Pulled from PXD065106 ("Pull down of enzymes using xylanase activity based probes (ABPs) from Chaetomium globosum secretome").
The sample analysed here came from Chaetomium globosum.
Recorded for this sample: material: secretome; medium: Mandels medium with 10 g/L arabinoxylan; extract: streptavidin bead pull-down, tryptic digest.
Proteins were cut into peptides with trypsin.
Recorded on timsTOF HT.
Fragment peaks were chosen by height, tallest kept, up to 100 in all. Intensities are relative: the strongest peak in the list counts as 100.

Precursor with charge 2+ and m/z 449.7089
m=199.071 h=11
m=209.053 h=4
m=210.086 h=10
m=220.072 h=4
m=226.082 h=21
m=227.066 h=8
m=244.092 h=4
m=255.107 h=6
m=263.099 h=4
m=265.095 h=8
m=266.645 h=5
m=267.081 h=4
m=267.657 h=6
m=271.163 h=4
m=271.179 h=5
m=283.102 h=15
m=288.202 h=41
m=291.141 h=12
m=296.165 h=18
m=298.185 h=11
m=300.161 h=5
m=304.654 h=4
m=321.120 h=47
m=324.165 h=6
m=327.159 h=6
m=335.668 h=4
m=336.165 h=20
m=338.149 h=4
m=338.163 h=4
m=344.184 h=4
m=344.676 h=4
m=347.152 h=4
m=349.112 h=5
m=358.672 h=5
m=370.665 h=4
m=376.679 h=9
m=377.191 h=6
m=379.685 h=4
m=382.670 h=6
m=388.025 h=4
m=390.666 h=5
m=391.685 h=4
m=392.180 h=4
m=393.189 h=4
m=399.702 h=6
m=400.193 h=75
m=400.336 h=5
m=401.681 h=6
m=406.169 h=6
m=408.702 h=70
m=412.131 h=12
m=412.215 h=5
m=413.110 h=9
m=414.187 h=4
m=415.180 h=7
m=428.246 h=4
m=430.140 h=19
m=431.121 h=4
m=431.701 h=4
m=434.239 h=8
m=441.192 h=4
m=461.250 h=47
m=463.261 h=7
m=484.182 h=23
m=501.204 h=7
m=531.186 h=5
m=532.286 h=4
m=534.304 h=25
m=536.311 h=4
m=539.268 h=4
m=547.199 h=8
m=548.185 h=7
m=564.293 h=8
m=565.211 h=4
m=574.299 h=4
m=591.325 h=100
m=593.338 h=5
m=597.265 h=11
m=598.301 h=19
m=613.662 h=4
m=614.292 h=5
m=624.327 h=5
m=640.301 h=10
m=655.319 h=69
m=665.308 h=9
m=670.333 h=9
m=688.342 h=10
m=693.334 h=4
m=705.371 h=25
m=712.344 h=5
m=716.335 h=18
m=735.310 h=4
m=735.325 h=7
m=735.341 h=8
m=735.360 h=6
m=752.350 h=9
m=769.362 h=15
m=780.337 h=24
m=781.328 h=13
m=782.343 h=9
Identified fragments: [(591.325, "y5-CH4SO"), (655.319, "y5"), (288.202, "y2"), (534.304, "y4-CH4SO"), (226.082, "b2-H2O"), (430.140, "b4-H2O"), (598.301, "y4"), (769.362, "y6"), (283.102, "b3-H2O"), (291.141, "y4-NH3²⁺"), (434.239, "y3-NH3"), (227.066, "b2-NH3"), (271.179, "y2-NH3"), (244.092, "b2"), (441.192, "parent-NH3²⁺"), (431.121, "b4-NH3")]
Likeliest peptide: ENGM[Oxidation]YLR [0.98]
Molecular formula: C37H59N11O13S
Theoretical neutral mass: 897.4015 Da
Mass error: +2.0 ppm
Backbone bonds with an ion: 4 of 6
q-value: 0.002
Organism: Chaetomium globosum
Observed mass: 897.403 Da
Order taken from the database: M4-Y5, L6-R7